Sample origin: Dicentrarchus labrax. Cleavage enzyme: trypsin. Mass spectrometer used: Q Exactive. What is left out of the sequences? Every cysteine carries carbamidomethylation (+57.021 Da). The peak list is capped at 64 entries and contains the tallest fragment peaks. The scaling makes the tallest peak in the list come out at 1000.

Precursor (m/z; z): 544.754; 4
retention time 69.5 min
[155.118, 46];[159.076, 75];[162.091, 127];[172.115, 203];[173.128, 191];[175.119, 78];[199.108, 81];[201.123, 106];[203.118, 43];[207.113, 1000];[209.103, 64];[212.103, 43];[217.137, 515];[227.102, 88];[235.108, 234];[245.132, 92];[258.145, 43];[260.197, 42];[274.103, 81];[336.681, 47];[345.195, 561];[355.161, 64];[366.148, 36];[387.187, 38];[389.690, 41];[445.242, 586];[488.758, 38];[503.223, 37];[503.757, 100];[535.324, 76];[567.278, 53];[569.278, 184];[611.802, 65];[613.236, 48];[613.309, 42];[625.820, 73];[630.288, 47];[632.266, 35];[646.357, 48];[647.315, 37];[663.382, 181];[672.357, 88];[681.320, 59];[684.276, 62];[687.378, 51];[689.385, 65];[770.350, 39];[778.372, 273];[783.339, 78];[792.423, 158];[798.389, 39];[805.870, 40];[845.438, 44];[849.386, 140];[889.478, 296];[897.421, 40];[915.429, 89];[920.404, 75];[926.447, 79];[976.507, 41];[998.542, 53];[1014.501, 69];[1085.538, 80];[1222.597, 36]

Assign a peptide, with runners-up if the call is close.
SFMISADMAHAVHPNYQEK
Confidence: 99%

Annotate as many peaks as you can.
a2 at 207.113 | b2 at 235.108 | y2-H2O at 258.145 | int SAD at 274.103 | b3 at 366.148 | y3-NH3 at 387.187 | y6²⁺ at 389.690 | int PNYQ at 503.223 | y4 at 567.278 | y10²⁺ at 611.802 | int PNYQE at 632.266 | y11²⁺ at 647.315 | y5 at 681.320 | y13²⁺ at 770.350 | y6 at 778.372 | y14²⁺ at 805.870 | y15²⁺ at 849.386 | y7-H2O at 897.421 | y7 at 915.429 | y8 at 1014.501 | y9 at 1085.538 | y10 at 1222.597

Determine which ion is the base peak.
m/z 207.113 is a2: the first 2 residues (SF), charge 1+, minus CO.

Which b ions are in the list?
b2 and b3.

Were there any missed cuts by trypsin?
Missed cleavages: none.